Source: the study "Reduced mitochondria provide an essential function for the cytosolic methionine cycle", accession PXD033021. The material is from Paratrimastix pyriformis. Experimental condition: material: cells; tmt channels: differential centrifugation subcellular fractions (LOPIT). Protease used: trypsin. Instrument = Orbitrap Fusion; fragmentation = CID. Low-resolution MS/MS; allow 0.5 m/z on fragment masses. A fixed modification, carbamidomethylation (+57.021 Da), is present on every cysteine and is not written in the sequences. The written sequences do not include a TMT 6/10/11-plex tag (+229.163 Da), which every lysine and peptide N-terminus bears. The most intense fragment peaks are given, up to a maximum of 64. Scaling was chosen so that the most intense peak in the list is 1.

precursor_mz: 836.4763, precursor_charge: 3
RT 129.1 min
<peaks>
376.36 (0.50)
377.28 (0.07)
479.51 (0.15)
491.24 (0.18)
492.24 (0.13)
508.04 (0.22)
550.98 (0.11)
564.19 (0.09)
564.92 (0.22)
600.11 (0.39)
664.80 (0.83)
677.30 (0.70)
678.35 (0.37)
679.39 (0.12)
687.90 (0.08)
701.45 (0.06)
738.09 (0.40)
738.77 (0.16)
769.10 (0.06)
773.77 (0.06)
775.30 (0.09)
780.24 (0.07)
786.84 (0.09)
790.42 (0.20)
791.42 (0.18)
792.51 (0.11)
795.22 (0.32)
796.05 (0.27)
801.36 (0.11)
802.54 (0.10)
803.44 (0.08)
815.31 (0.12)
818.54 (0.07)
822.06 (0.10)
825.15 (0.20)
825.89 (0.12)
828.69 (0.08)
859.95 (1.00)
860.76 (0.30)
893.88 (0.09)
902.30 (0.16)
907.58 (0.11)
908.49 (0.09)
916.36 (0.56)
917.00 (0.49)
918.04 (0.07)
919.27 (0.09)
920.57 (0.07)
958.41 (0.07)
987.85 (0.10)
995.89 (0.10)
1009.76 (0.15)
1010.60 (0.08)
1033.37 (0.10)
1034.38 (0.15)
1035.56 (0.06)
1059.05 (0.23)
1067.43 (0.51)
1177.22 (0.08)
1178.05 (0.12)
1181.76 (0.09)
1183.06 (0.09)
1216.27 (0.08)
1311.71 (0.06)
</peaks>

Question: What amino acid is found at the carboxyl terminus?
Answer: Residue: lysine (K).

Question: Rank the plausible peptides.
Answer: KIQEGIAEFNEIWDK
Chance of being right: 99%
Close rivals: n/a

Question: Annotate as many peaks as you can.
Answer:
  376.36 y1
  377.28 y1 13C
  479.51 b4++
  491.24 y2
  508.04 b5++
  600.11 b7++
  664.80 b8++
  677.30 y3
  678.35 y3 13C
  738.09 b9++
  790.42 y4
  795.22 b10++
  828.69 b3
  859.95 b11++
  916.36 b12++
  919.27 y5
  1033.37 y6

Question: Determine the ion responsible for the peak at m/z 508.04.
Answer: The annotation at m/z 508.04 is b5++, which stands for the first 5 residues (KIQEG), charge 2+.